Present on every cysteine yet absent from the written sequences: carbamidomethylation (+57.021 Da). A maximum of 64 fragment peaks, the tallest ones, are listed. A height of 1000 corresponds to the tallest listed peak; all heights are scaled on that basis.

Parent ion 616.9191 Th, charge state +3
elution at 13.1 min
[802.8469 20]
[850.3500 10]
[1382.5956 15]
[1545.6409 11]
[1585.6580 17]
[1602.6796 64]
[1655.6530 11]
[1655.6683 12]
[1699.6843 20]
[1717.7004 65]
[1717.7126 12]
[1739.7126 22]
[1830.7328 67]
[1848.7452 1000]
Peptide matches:
1) MDGYEETGAGNAGLNVGR plus a calcium ion in place of two protons (+37.947 Da), site not determined, weak
Neutral mass: 1847.735 Da
Assignments: 850.3500 [y17-H2O++] | 1382.5956 [y14] | 1545.6409 [y15] | 1585.6580 [y16-NH3] | 1602.6796 [y16] | 1699.6843 [y17-H2O] | 1717.7126 [y17] | 1848.7452 [precursor]

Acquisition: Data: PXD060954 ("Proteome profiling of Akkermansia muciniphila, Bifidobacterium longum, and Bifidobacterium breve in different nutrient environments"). Organism(s): Akkermansia muciniphila ATCC BAA-835. Sample details: strain: ATCC BAA-835; treatment: monoculture; medium: BHI base medium; material: cell pellet; time: 24 h. Enzyme: trypsin. What were the spectra measured on? timsTOF Pro.